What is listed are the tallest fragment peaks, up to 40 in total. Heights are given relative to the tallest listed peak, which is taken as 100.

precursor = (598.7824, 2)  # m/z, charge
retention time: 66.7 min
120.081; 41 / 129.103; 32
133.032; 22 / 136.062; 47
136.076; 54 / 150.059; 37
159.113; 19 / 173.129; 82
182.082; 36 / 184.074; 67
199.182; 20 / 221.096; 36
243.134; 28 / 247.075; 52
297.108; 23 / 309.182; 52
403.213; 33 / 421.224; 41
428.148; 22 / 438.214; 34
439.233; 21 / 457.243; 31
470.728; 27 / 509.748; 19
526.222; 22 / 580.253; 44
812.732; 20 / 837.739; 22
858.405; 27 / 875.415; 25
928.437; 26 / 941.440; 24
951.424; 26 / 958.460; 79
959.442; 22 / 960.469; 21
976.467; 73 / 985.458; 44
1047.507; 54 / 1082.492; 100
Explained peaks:
- y1 +M, 150.059
- y2 +A, 221.096
- y8, 928.437
- y9 +G, 985.458
- b8, 875.415
- b8++, 438.214
- b9 +T, 976.467
- b10 +A, 1047.507
- b9-H2O, 958.460
- b9-NH3, 959.442
- immonium F, 120.081
Sequence: NPGARFMTTAM
ID confidence: 0.99
Alternatives: none in contention
Modifications: none; Elemental formula: C50H81N15O15S2; Calculated monoisotopic mass: 1195.5478 Da; Error: +2.0 ppm; Intensity explained: 31%; Source protein: Regulator of nonsense transcripts 1 (UPF1, Q92900); Location: 935-945; Organism: Homo sapiens; Neutral mass: 1195.550 Da

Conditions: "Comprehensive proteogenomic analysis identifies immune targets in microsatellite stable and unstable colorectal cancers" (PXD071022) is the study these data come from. The specimen is from Homo sapiens. Sample details: material: primary tumor tissue (colon); clinical group: gastrointestinal stromal tumor; extract: HLA class I peptides (W6/32 immunoprecipitation). There was no protease digestion in this experiment. Spectrometer: Orbitrap Ascend.